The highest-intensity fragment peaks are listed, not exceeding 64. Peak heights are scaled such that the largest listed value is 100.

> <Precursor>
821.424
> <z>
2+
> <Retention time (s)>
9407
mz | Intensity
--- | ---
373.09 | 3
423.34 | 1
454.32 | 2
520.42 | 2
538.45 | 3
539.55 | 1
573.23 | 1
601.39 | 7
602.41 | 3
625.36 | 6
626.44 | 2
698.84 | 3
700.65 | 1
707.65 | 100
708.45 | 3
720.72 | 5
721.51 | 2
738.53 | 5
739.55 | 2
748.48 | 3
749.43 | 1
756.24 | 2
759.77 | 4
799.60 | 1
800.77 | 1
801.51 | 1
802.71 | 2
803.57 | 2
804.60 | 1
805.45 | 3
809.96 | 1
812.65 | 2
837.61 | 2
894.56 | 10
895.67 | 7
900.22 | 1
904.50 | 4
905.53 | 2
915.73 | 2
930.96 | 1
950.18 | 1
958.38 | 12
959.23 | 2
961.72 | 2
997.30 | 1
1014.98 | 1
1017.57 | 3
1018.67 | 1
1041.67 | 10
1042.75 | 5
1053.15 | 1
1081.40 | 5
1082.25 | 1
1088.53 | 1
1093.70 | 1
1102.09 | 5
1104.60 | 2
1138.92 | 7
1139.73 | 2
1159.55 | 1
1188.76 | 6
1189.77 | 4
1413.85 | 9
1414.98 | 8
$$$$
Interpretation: [+26.0157]-MAPQFFGVISDYLK
Probability: 0.90
Modifications: an acetaldehyde adduct on the N-terminus; Monoisotopic mass: 1640.8273 Da; Explained intensity: 72%; Bond coverage: 9 of 13; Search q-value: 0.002; Source protein: Glucose-6-phosphate 1-dehydrogenase (zwf, A0A0H3KGM7)
Peak labels: y3 (423.34); b4 (454.32); y4 (538.45); y4 isotope (539.55); b5 (601.39); b5 isotope (602.41); y5 (625.36); y5 isotope (626.44); y12 2+ (707.65); y6 (738.53); y6 isotope (739.55); b6 (748.48); b6 isotope (749.43); b7 (805.45); parent-H2O 2+ (812.65); y7 (837.61); y8 (894.56); y8 isotope (895.67); b8 (904.50); b8 isotope (905.53); b9 (1017.57); b9 isotope (1018.67); y9 (1041.67); y9 isotope (1042.75); b10 (1104.60); y10 (1188.76); y10 isotope (1189.77); y12 (1413.85); y12 isotope (1414.98)

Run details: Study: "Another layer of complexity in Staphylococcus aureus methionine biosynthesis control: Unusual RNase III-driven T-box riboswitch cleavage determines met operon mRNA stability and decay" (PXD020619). Material from Staphylococcus aureus subsp. aureus str. Newman was analysed. Sample conditions: strain: Newman; material: cells; medium: chemically defined medium without methionine; treatment: methionine addition after methionine deprivation; dose: 10 mM methionine; time: 240 min after methionine addition; method: Orbitrap Elite, label-free. Proteins were cut into peptides with trypsin. Fragmentation was carried out by CID. Low-resolution MS/MS; allow 0.5 m/z on fragment masses.